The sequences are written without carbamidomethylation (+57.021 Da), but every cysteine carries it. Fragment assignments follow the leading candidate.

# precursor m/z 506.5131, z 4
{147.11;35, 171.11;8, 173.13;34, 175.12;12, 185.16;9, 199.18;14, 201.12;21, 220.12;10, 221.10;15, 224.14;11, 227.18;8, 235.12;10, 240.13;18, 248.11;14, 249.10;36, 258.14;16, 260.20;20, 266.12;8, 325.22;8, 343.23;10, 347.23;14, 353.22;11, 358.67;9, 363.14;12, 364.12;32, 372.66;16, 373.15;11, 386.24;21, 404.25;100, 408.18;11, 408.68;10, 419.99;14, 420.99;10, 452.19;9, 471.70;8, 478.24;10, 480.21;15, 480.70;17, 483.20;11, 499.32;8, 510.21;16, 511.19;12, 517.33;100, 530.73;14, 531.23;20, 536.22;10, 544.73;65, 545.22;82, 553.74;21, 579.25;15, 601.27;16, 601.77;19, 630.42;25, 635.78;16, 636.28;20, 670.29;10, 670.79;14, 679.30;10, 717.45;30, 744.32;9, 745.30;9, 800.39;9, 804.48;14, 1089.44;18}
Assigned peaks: 517.33 = y5; 404.25 = y4; 545.22 = b10-17(2+); 544.73 = b10-18(2+); 249.10 = b2-17; 147.11 = y1; 173.13 = int(LS-28); 364.12 = b3-17; 717.45 = y7; 630.42 = y6; 553.74 = b10(2+); 201.12 = int(LS); 386.24 = y4-18; 260.20 = y2; 601.77 = b11-17(2+); 1089.44 = b10-17; 240.13 = int(IGS-18); 480.70 = b9-17(2+); 372.66 = b6-18(2+); 510.21 = b4-18; 258.14 = int(IGS); 601.27 = b11-18(2+); 579.25 = int(PHASGE); 480.21 = b9-18(2+); 248.11 = b2-18; 347.23 = y3; 804.48 = y8; 199.18 = int(LI-28); 511.19 = b4-17; 363.14 = b3-18; 373.15 = b6-17(2+); 408.18 = b7-18(2+); 235.12 = int(PH); 408.68 = b7-17(2+); 745.30 = b6-17; 452.19 = b8-17(2+); 744.32 = b6-18; 499.32 = y5-18; 227.18 = int(LI); 266.12 = b2; 171.11 = int(IG)
First choice: QHDFPHASGELSSLIGSIK
Estimated confidence: very high
Theoretical neutral mass: 2022.0171 Da | Intensity explained: 78% | Backbone bonds with an ion: 10 of 18 | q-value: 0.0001 | Protein: Fructose-1,6-bisphosphatase class 1 (fbp, B6EPV3) | Location: 15-33

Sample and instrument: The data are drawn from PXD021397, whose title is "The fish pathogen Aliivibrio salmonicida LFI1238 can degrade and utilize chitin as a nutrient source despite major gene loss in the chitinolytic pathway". Species: Aliivibrio salmonicida LFI1238. Experimental condition: strain: LFI1238; medium: minimal medium with 1% beta-chitin as sole carbon source; time: mid-exponential phase. Digestion: trypsin. Data were collected with HCD fragmentation on Q Exactive.